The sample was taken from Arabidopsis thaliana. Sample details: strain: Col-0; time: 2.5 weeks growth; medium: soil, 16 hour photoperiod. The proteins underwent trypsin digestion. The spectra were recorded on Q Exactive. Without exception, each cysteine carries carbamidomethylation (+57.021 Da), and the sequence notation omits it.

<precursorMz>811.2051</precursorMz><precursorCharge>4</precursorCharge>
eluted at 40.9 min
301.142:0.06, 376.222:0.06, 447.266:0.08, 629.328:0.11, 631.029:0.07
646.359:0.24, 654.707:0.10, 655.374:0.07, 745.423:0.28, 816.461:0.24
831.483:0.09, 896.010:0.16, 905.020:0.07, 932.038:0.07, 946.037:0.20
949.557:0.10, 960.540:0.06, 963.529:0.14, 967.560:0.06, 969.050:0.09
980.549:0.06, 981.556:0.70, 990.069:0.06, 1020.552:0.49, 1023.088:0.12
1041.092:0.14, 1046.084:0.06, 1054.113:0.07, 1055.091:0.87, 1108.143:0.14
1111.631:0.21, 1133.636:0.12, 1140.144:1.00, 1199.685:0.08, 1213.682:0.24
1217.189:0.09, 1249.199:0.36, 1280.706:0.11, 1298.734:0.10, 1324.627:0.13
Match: TAQLQLAEIKHARLAM[Oxidation]VAFLGFAVQAAATGK
Confidence in the match: 90%
Formula: C146H241N41O40S; Theoretical neutral mass: 3240.7805 Da; Mass error: +3.3 ppm; Share of listed intensity explained: 78%; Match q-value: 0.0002; Measured neutral mass: 3240.791 Da; Order not shown by the fragments: T1-L6, A7-V17, Q25-A27, A28-K31
Explained peaks: 1140.144 (b_21^2) | 1055.091 (b_19^2) | 981.556 (b_18^2) | 1020.552 (y_11) | 1249.199 (b_23^2) | 745.423 (y_8) | 646.359 (y_7) | 816.461 (y_9) | 1213.682 (b_22^2) | 1111.631 (b_20^2) | 946.037 (b_17^2) | 963.529 (y_10) | 1133.636 (y_12) | 629.328 (y_7-NH3) | 1280.706 (y_13) | 1298.734 (b_24^2) | 654.707 (b_18^3) | 631.029 (b_17^3) | 655.374 (b_6) | 376.222 (y_4) | 960.540 (y_19-H2O^2) | 1046.084 (b_19-H2O^2)